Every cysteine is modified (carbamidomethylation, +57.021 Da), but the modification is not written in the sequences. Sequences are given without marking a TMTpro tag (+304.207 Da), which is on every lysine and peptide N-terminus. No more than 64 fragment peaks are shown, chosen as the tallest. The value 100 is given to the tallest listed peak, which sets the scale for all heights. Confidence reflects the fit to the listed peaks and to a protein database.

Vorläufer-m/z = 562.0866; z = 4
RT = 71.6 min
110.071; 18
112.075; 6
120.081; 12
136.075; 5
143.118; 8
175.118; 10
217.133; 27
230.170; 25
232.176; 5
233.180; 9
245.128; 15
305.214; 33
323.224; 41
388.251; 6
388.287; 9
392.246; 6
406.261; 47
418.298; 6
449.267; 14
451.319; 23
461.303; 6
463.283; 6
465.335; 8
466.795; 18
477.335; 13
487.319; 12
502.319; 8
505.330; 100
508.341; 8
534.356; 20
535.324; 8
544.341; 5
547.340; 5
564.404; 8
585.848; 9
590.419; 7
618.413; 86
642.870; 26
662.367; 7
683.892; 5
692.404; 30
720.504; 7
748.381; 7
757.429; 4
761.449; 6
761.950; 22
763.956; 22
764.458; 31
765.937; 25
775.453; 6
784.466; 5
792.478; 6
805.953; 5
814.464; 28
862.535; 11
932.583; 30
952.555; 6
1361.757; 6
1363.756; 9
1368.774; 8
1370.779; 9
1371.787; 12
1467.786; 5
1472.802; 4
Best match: TVLPFVNTHPDKLR
P(correct): 0.99
Monoisotopic mass: 2244.3240 Da; Mass error: -3.0 ppm; Cleavages seen: 11 of 13
Fragment assignments: immonium H at 110.071; immonium F at 120.081; y1+ at 175.118; PF-CO internal at 217.133; PF internal at 245.128; tag ion at 305.214; b1+ at 406.261; y5++ at 466.795; a2+ at 477.335; b2-H2O+ at 487.319; b2+ at 505.330; y6++ at 535.324; y7++ at 585.848; a3+ at 590.419; b3+ at 618.413; y8++ at 642.870; y9-NH3++ at 683.892; y9++ at 692.404; y3+ at 720.504; y10-NH3++ at 757.429; y10++ at 765.937; y11-NH3++ at 805.953; y11++ at 814.464; b5+ at 862.535; y5+ at 932.583

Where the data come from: Derived from Homo sapiens. Peptides were generated by digestion with trypsin. The mass spectrometer used was Orbitrap Exploris 480, with HCD as the fragmentation method.